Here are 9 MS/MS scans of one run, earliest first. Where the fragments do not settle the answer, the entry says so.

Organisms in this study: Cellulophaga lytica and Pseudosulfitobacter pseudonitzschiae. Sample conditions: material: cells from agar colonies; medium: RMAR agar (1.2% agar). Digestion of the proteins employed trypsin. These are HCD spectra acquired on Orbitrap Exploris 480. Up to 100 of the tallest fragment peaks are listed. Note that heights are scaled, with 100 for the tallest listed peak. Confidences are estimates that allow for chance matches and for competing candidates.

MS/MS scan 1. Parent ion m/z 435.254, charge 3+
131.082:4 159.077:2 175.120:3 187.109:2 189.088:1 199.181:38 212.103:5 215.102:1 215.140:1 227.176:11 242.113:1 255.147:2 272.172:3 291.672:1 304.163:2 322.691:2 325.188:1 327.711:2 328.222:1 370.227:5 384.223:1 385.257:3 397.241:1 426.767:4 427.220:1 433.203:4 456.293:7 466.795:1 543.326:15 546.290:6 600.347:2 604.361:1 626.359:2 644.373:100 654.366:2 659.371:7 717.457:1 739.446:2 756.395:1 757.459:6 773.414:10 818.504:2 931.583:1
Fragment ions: 604.361 is y5, 717.457 is y6, 818.504 is y7, 931.583 is y8, 159.077 is b2, 600.347 is y11-17^2, 131.082 is a2
Candidates:
1. SADVLTLETVKK | 90%
Backbone bonds with an ion: 5 of 11
From protein: Alpha-2-macroglobulin domain protein (Celly_1124, F0RFK4)
Neutral mass: 1302.740 Da
Another precursor seems to contribute: LITSALPR, charge 2, m/z 435.78; its peaks: 175.120 is y1, 227.176 is b2, 272.172 is y2, 328.222 is b3, 385.257 is y3, 456.293 is y4, 543.326 is y5, 644.373 is y6, 757.459 is y7

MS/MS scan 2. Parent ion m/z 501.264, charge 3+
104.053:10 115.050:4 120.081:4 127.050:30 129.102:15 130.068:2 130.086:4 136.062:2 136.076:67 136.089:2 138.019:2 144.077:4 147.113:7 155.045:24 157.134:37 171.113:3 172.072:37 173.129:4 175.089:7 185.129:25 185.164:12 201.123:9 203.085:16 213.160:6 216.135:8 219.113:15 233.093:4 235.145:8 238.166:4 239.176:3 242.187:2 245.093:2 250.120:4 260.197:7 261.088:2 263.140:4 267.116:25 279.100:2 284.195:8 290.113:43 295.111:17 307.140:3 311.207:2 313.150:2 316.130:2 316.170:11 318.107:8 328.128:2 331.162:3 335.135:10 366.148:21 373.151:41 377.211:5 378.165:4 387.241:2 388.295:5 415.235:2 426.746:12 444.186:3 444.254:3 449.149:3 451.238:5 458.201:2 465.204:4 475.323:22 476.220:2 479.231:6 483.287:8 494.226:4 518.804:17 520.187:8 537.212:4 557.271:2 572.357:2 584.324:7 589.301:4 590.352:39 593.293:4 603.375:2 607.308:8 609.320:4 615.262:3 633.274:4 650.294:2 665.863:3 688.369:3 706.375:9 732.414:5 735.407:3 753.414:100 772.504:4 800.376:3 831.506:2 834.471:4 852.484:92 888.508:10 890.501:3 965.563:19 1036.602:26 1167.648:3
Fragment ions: 147.113 is y1, 260.197 is y2, 388.295 is y3, 475.323 is y4, 238.166 is y4^2, 590.352 is y5, 753.414 is y6, 377.211 is y6^2, 852.484 is y7, 426.746 is y7^2, 965.563 is y8, 483.287 is y8^2, 1036.602 is y9, 518.804 is y9^2, 1167.648 is y10, 584.324 is y10^2, 665.863 is y11^2, 172.072 is b2, 335.135 is b3, 537.212 is b5, 650.294 is b6, 129.102 is y1-18, 130.086 is y1-17, 242.187 is y2-18, 735.407 is y6-18, 834.471 is y7-18, 155.045 is b2-17, 318.107 is b3-17, 449.149 is b4-17, 520.187 is b5-17, 633.274 is b6-17, 144.077 is a2, 307.140 is a3, 157.134 is int AI-28, 175.089 is int MA-28, 185.129 is int AI, 185.164 is int IV-28, 203.085 is int MA, 213.160 is int IV, 216.135 is int SK, 235.145 is int VY-28, 263.140 is int VY, 267.116 is int YM-28, 279.100 is int YD, 284.195 is int AIV, 295.111 is int YM, 313.150 is int DSK-18, 316.170 is int MAI, 331.162 is int DSK, 366.148 is int YMA, 378.165 is int VYD, 415.235 is int MAIV, 479.231 is int YMAI, 494.226 is int YDSK, 104.053 is imm M, 136.076 is imm Y
Candidates:
1. GNYMAIVYDSKLK | 99%
Backbone bonds with an ion: 11 of 12
From protein: Chromosome partitioning protein ParA (Celly_2706, F0RAG0)
Neutral mass: 1500.770 Da

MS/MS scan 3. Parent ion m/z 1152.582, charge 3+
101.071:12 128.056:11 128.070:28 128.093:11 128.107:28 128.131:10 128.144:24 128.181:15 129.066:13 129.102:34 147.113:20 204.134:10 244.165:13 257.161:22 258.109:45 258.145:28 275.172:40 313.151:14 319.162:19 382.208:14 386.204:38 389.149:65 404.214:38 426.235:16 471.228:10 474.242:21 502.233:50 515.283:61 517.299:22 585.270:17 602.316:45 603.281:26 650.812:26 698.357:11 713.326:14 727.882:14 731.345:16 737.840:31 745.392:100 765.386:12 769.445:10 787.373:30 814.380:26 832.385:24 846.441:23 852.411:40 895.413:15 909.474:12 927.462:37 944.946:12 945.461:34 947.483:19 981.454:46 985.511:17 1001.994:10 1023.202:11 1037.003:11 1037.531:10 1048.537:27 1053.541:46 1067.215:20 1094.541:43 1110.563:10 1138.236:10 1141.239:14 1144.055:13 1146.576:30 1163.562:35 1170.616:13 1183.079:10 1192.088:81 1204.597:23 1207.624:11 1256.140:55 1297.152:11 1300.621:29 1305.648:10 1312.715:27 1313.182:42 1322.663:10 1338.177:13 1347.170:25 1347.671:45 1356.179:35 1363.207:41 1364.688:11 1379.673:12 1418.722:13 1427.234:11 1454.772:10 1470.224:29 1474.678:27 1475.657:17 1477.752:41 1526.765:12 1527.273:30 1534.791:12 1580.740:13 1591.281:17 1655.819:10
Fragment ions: 147.113 is y1, 275.172 is y2, 404.214 is y3, 517.299 is y4, 745.392 is y6, 846.441 is y7, 947.483 is y8, 474.242 is y8^2, 1048.537 is y9, 1163.562 is y10, 1300.621 is y11, 650.812 is y11^2, 1474.678 is y12, 737.840 is y12^2, 787.373 is y13^2, 895.413 is y15^2, 944.946 is y16^2, 1037.003 is y18^2, 1192.088 is y21^2, 1256.140 is y22^2, 1363.207 is y24^2, 1427.234 is y25^2, 1477.752 is y26^2, 129.066 is b2, 258.109 is b3, 389.149 is b4, 502.233 is b5, 603.281 is b6, 731.345 is b7, 832.385 is b8, 945.461 is b9, 1170.616 is b11, 1454.772 is b14, 727.882 is b14^2, 1204.597 is b22^2, 1305.648 is b24^2, 1356.179 is b25^2, 1470.224 is b27^2, 1526.765 is b28^2, 1591.281 is b29^2, 129.102 is y1-18, 257.161 is y2-18, 258.145 is y2-17, 386.204 is y3-18, 1183.079 is y21-18^2, 1418.722 is y25-17^2, 1655.819 is y29-17^2, 585.270 is b6-18, 713.326 is b7-18, 814.380 is b8-18, 927.462 is b9-18, 1297.152 is b24-17^2, 1347.170 is b25-18^2, 1347.671 is b25-17^2, 101.071 is a2, 1146.576 is precursor-18^3, 382.208 is int PNVA, 471.228 is int PMIE, 1527.273 is b28^2 M+1
Candidates:
1. GAEMITQTIKPNVAIVTDVC[+71.0371]HDTTTPMIEQK | 90%
From protein: Cellulase (Celly_0304, F0RHN0)
Neutral mass: 3454.724 Da
Another precursor seems to contribute: ELGLKDINEGTSTGSNNFSNGDIIESYSPVDGK, charge 3, m/z 1153.21; its peaks: 204.134 is y2, 319.162 is y3, 515.283 is y5, 602.316 is y6, 769.445 is b7, 852.411 is y8, 981.454 is y9, 1094.541 is y10, 1207.624 is y11, 1379.673 is y13, 1580.740 is y15

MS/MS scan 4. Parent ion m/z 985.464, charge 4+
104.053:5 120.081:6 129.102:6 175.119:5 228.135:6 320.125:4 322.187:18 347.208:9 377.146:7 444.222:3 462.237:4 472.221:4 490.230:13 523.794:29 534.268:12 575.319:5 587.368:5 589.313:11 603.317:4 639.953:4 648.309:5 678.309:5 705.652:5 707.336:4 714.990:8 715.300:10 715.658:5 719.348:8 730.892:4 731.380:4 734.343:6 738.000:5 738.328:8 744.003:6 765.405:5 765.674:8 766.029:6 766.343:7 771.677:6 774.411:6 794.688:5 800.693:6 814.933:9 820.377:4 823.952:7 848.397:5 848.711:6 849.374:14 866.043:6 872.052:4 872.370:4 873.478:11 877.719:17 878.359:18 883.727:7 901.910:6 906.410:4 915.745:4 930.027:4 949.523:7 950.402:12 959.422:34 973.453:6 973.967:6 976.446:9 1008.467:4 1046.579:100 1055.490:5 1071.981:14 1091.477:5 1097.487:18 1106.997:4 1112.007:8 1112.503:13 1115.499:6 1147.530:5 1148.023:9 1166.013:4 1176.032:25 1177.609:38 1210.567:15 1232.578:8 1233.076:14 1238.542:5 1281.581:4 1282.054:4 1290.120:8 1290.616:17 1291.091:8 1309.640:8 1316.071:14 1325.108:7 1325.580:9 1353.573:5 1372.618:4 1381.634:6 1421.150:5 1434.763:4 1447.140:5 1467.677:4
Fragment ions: 175.119 is y1, 587.368 is y4, 949.523 is y7, 1046.579 is y8, 523.794 is y8^2, 1177.609 is y9, 589.313 is y9^2, 1434.763 is y12, 707.336 is b7, 820.377 is b14^2, 901.910 is b15^2, 959.422 is b16^2, 639.953 is b16^3, 1071.981 is b18^2, 714.990 is b18^3, 1115.499 is b19^2, 744.003 is b19^3, 1166.013 is b20^2, 1281.581 is b23^2, 883.727 is b24^3, 1381.634 is b25^2, 1447.140 is b26^2, 950.402 is b16-18^2, 1106.997 is b19-17^2, 1316.071 is b24-18^2, 1372.618 is b25-18^2, 129.102 is a2, 104.053 is imm M
Candidates:
1. VGGKYSDNWHLNHMYDPQSTSSGSIMPAYQWLIR | 90%
Backbone bonds with an ion: 15 of 33
From protein: cytochrome-c oxidase (Celly_2050, F0RE97)
Neutral mass: 3937.827 Da

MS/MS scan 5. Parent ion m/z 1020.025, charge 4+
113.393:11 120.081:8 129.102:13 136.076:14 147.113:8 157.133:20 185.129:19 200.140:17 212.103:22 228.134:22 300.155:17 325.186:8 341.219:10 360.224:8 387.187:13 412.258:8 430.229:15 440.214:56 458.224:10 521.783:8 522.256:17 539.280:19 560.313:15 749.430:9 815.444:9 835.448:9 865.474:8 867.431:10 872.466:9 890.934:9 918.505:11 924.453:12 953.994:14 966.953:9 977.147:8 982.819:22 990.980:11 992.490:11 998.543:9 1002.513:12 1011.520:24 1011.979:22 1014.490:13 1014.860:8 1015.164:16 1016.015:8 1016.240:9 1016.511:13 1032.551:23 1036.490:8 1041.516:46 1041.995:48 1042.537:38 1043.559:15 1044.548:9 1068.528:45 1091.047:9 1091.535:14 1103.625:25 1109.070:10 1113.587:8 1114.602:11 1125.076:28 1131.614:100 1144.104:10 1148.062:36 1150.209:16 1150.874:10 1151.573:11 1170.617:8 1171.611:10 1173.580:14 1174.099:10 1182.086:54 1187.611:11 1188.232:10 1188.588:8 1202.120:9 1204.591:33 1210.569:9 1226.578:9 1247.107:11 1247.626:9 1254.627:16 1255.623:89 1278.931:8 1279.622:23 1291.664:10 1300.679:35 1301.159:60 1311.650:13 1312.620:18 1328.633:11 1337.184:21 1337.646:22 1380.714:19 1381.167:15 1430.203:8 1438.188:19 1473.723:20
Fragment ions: 147.113 is y1, 360.224 is y3, 749.430 is y6, 1036.490 is y9, 1279.622 is y11, 890.934 is y16^2, 990.980 is y18^2, 1041.516 is y19^2, 1091.047 is y20^2, 1148.062 is y21^2, 1204.591 is y22^2, 1311.650 is y24^2, 1473.723 is y27^2, 982.819 is y27^3, 1091.535 is y30^3, 918.505 is b8, 1032.551 is b9, 1131.614 is b10, 835.448 is b15^2, 998.543 is b18^2, 129.102 is y1-18, 1113.587 is b10-18, 1114.602 is b10-17, 1103.625 is a10, 325.186 is int PNL, 440.214 is int PNLD, 539.280 is int PNLDV, 120.081 is imm F, 136.076 is imm Y
Candidates:
1. GTVIYRDINVPNLDVINVTAEDATLTDKDGDFEINVK | 90%
Backbone bonds with an ion: 16 of 36
From protein: Uncharacterized protein (Celly_0607, F0RAP9)
Neutral mass: 4076.071 Da

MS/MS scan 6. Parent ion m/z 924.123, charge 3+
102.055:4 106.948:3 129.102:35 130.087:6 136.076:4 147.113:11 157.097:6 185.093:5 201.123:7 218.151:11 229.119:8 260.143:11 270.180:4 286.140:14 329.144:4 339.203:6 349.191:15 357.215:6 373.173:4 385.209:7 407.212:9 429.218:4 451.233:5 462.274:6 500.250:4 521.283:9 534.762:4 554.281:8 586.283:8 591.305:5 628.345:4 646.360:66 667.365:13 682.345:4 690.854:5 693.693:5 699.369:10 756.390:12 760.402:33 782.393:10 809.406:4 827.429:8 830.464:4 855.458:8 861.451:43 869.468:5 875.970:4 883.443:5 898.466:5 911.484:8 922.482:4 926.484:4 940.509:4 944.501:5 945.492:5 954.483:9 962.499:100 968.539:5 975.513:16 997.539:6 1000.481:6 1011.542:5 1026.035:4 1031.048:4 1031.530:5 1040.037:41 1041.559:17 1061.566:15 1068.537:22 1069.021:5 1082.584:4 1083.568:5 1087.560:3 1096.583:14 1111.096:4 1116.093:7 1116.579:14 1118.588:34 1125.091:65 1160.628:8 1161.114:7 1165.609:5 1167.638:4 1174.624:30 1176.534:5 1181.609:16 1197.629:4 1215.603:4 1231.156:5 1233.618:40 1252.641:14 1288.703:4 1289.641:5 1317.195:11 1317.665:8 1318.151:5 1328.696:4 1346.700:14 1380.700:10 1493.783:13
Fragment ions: 147.113 is y1, 830.464 is y8, 944.501 is y9, 1041.559 is y10, 521.283 is y10^2, 1000.481 is b9, 129.102 is y1-18, 130.087 is y1-17, 102.055 is imm E
Candidates:
1. MIDIDNANILGLDESDPNGADDIIVK | 60%
Neutral mass: 2769.347 Da
Another precursor seems to contribute: MKFFIDTANLAQIKEAQELGVLDGVTTNPSLMAK, charge 4, m/z 924.24; its peaks: 218.151 is y2, 260.143 is b2, 349.191 is y3, 407.212 is b3, 462.274 is y4, 554.281 is b4, 646.360 is y6, 667.365 is b5, 760.402 is y7, 782.393 is b6, 861.451 is y8, 883.443 is b7, 954.483 is b8, 962.499 is y9, 1061.566 is y10, 1118.588 is y11, 1181.609 is b10, 1233.618 is y12, 1252.641 is b11, 1346.700 is y13, 1380.700 is b12, 1493.783 is b13

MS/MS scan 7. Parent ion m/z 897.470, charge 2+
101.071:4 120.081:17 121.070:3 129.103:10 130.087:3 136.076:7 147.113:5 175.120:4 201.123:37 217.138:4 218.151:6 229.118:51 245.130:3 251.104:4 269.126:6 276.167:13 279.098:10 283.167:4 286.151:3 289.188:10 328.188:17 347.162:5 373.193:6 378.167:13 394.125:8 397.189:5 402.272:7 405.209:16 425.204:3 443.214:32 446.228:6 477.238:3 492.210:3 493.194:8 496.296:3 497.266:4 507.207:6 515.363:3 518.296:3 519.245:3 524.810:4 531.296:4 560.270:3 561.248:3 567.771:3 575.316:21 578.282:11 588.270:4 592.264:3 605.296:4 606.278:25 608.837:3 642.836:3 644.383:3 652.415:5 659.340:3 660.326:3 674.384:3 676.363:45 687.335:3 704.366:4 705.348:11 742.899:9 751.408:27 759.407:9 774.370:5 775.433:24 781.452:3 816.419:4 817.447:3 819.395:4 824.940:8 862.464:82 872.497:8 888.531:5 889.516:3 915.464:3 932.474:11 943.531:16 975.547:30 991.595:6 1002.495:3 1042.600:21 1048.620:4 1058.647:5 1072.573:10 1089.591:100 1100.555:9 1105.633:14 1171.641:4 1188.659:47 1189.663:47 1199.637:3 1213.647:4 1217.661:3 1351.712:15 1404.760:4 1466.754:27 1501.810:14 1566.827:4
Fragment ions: 175.120 is y1, 276.167 is y2, 405.209 is y3, 518.296 is y4, 575.316 is y5, 676.363 is y6, 775.433 is y7, 862.464 is y8, 975.547 is y9, 1089.591 is y10, 1188.659 is y11, 1351.712 is y12, 1466.754 is y13, 229.118 is b2, 328.188 is b3, 443.214 is b4, 606.278 is b5, 705.348 is b6, 819.395 is b7, 932.474 is b8, 659.340 is y6-17, 1072.573 is y10-17, 1171.641 is y11-17, 425.204 is b4-18, 588.270 is b5-18, 687.335 is b6-18, 1100.555 is b10-18, 201.123 is a2, 578.282 is a5, 251.104 is int DY-28, 279.098 is int DY, 378.167 is int VDY, 477.238 is int VDYV, 492.210 is int DYVN, 136.076 is imm Y
Candidates:
1. DLVDYVNLSVTGIETR | 99%
Backbone bonds with an ion: 14 of 15
From protein: Response regulator receiver (Celly_2658, F0R9Y0)
Neutral mass: 1792.925 Da
Another precursor seems to contribute: KMSALLDLAVFPGNQGGPLEHIIAAK, charge 3, m/z 897.50; its peaks: 147.113 is y1, 218.151 is y2, 289.188 is y3, 402.272 is y4, 531.296 is b5, 644.383 is b6, 652.415 is y6, 759.407 is b7, 781.452 is y7, 872.497 is b8, 943.531 is b9, 991.595 is y9, 1042.600 is b10, 1048.620 is y10, 1105.633 is y11, 1189.663 is b11, 1404.760 is y14, 1501.810 is y15

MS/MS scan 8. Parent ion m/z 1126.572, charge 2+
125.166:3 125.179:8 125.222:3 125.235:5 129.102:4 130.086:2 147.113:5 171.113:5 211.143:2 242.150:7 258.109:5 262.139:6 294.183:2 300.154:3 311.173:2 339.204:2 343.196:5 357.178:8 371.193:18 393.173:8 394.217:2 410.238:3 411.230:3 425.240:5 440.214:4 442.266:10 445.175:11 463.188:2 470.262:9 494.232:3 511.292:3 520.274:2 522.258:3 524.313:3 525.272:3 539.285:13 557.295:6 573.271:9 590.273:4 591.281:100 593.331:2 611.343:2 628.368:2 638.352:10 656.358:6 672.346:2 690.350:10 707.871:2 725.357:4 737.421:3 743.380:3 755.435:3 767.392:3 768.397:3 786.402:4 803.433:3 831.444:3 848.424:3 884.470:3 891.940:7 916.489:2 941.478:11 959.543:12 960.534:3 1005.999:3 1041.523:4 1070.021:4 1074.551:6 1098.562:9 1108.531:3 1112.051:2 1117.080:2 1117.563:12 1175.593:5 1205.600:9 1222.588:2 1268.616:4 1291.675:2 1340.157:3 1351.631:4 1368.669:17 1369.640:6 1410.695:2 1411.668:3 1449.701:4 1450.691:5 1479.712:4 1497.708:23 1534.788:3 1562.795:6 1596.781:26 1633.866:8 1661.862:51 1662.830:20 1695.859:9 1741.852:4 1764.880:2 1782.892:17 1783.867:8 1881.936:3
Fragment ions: 147.113 is y1, 262.139 is y2, 393.173 is y3, 494.232 is y4, 591.281 is y5, 690.350 is y6, 803.433 is y7, 959.543 is y8, 1074.551 is y9, 1205.600 is y10, 1368.669 is y11, 1497.708 is y12, 1596.781 is y13, 1695.859 is y14, 848.424 is y14^2, 1782.892 is y15, 891.940 is y15^2, 1881.936 is y16, 941.478 is y16^2, 1005.999 is y17^2, 1041.523 is y18^2, 1070.021 is y19^2, 171.113 is b2, 242.150 is b3, 371.193 is b4, 470.262 is b5, 557.295 is b6, 656.358 is b7, 755.435 is b8, 884.470 is b9, 1449.701 is b13, 725.357 is b13^2, 1562.795 is b14, 1661.862 is b15, 831.444 is b15^2, 129.102 is y1-18, 130.086 is y1-17, 573.271 is y5-18, 672.346 is y6-18, 786.402 is y7-17, 1351.631 is y11-17, 1479.712 is y12-18, 1764.880 is y15-18, 539.285 is b6-18, 638.352 is b7-18, 737.421 is b8-18, 1741.852 is b16-17, 343.196 is a4, 442.266 is a5, 628.368 is a7, 1534.788 is a14, 1633.866 is a15, 1117.563 is precursor-18^2, 258.109 is int GAE, 300.154 is int AEV, 357.178 is int GAEV, 445.175 is int PTMD
Candidates:
1. LGAEVSVVEYMDRIVPTMDK | 99%
Backbone bonds with an ion: 19 of 19
From protein: Dihydrolipoyl dehydrogenase (Celly_3023, F0RCV8)
Neutral mass: 2251.129 Da

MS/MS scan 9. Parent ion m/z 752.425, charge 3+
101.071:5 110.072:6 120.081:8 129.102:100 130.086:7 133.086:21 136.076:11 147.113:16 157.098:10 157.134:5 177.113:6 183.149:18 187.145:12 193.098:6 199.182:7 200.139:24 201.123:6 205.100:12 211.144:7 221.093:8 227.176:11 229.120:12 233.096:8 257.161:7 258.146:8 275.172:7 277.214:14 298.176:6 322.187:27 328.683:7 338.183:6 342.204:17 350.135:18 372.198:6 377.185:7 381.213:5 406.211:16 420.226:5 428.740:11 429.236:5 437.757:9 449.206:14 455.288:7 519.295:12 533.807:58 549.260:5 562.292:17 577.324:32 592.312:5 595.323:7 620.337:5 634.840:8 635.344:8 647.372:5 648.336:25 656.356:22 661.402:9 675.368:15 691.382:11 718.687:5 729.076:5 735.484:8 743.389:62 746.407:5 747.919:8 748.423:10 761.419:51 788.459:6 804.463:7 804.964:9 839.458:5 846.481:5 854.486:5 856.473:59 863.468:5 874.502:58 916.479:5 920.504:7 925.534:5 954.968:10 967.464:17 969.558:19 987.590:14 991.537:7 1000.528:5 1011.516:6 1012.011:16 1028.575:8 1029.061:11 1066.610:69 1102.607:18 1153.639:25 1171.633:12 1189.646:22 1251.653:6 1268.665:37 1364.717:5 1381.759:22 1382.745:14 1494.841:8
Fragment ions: 147.113 is y1, 275.172 is y2, 406.211 is y3, 519.295 is y4, 656.356 is y5, 328.683 is y5^2, 743.389 is y6, 372.198 is y6^2, 856.473 is y7, 428.740 is y7^2, 969.558 is y8, 1066.610 is y9, 533.807 is y9^2, 1153.639 is y10, 577.324 is y10^2, 1268.665 is y11, 634.840 is y11^2, 1381.759 is y12, 691.382 is y12^2, 1494.841 is y13, 747.919 is y13^2, 804.463 is y14^2, 1028.575 is y18^2, 200.139 is b2, 257.161 is b3, 420.226 is b4, 549.260 is b5, 648.336 is b6, 761.419 is b7, 381.213 is b7^2, 874.502 is b8, 437.757 is b8^2, 987.590 is b9, 1102.607 is b10, 1189.646 is b11, 595.323 is b11^2, 925.534 is b17^2, 129.102 is y1-18, 130.086 is y1-17, 258.146 is y2-17, 839.458 is y7-17, 1251.653 is y11-17, 1364.717 is y12-17, 991.537 is y17-17^2, 120.081 is b3-18^2, 1171.633 is b11-18, 635.344 is b12-17^2, 1382.745 is b13-17, 748.423 is b14-17^2, 620.337 is a6, 746.407 is precursor-18^3, 183.149 is int PI-28, 193.098 is int GY-28, 199.182 is int LL-28, 201.123 is int IS, 211.144 is int PI, 221.093 is int GY, 227.176 is int LL, 229.120 is int EV, 298.176 is int SPI, 338.183 is int ISH, 342.204 is int EVL, 350.135 is int GYE, 429.236 is int LLDS, 449.206 is int GYEV, 455.288 is int EVLL, 661.402 is int PIISHL, 101.071 is imm Q, 110.072 is imm H, 136.076 is imm Y, 804.964 is y14^2 M+1
Candidates:
1. AKGYEVLLLDSPIISHLMQK | 99%
Backbone bonds with an ion: 18 of 19
From protein: Chaperone protein HtpG (Celly_0492, F0R9Z8)
Neutral mass: 2254.253 Da